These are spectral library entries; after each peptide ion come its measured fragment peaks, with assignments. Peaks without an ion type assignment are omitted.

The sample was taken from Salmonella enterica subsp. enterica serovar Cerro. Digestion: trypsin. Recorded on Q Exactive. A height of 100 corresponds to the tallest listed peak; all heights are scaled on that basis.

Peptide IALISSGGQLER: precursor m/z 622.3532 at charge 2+
86.097 <94> Imm-L/I
157.133 <21> a2
175.119 <19> y1
185.128 <86> b2
199.180 <23> internal LI-CO
201.124 <6> internal IS
227.174 <7> internal LI
298.212 <51> b3
385.244 <2> internal ALIS
602.323 <5> y5
659.345 <18> y6
746.378 <23> y7
815.403 <5> y8-H2O
816.388 <2> y8-NH3
833.410 <100> y8
946.494 <34> y9
1059.578 <13> y10
Probability correct: 0.99

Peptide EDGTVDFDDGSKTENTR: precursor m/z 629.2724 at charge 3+
131.082 <16> internal GT-CO
159.077 <11> internal GT
175.119 <19> y1
227.066 <35> b2-H2O
235.108 <44> internal DF-CO
263.104 <18> internal DF
378.130 <12> internal DFD
385.136 <47> b4-H2O
390.210 <20> y3
446.728 <25> y8++
504.242 <30> y9++
519.251 <15> y4
561.754 <32> y10++
620.299 <64> y5
635.289 <51> y11++
635.790 <53> y11++ M+1
683.794 <10> y12-H2O++
684.291 <15> b13++
692.803 <100> y12++
742.338 <39> y13++
748.395 <19> y6
835.431 <10> y7
892.449 <37> y8
1007.475 <24> y9
1122.509 <26> y10
1384.601 <11> y12
Probability correct: 0.99

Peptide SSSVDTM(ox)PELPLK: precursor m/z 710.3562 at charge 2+
129.102 <46> y1-H2O
130.086 <20> y1-NH3
147.076 <14> a2
147.113 <37> y1
157.061 <19> b2-H2O
159.113 <35> internal SV-CO
175.071 <14> b2
183.149 <16> internal LP-CO
187.107 <13> internal SV
211.144 <11> internal LP
227.103 <12> internal PE
244.093 <64> b3-H2O
260.196 <11> y2
262.103 <14> b3
340.186 <13> internal PEL
343.161 <13> b4-H2O
357.249 <100> y3
470.331 <18> y4
696.429 <79> y6
944.516 <18> y8
995.539 <31> y9-CH4SO
1059.541 <36> y9
Probability correct: 0.99

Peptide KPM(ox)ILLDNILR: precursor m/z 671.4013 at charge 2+
175.119 <100> y1
226.154 <27> b2
515.331 <54> y4
575.354 <24> y10-CH4SO++
607.353 <34> y10++
630.363 <22> y5
639.402 <54> precursor-CH4SO++
743.442 <44> y6
856.524 <55> y7
969.606 <54> y8
1052.649 <35> y9-CH4SO
1149.699 <39> y10-CH4SO
Probability correct: 0.99

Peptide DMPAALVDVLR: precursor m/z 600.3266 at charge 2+
86.097 <61> Imm-L/I
88.040 <4> a1
141.102 <76> internal PA-CO
158.092 <4> y1-NH3
169.097 <95> internal PA
175.119 <28> y1
215.102 <3> internal VD
219.079 <68> a2
240.134 <66> internal PAA
247.075 <14> b2
271.177 <4> y2-NH3
288.202 <9> y2
344.127 <4> b3
353.217 <19> internal PAAL
387.271 <43> y3
477.292 <40> y9++
486.200 <3> b5
502.297 <34> y4
567.311 <5> internal PAALVD
714.450 <55> y6
785.487 <100> y7
856.523 <72> y8
953.575 <61> y9
Probability correct: 0.99

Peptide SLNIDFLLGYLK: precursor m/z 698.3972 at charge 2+
120.081 <37> Imm-F
129.102 <20> y1-H2O
130.086 <8> y1-NH3
136.076 <30> Imm-Y
147.113 <20> y1
173.128 <100> a2
183.113 <11> b2-H2O
200.139 <38> internal LN-CO
201.123 <35> b2
228.134 <16> internal LN
235.107 <5> internal DF-CO
260.197 <15> y2
263.102 <5> internal DF
315.166 <29> b3
423.258 <9> y3
480.281 <23> y4
853.517 <11> y7
968.545 <30> y8
1081.618 <8> y9
Probability correct: 0.99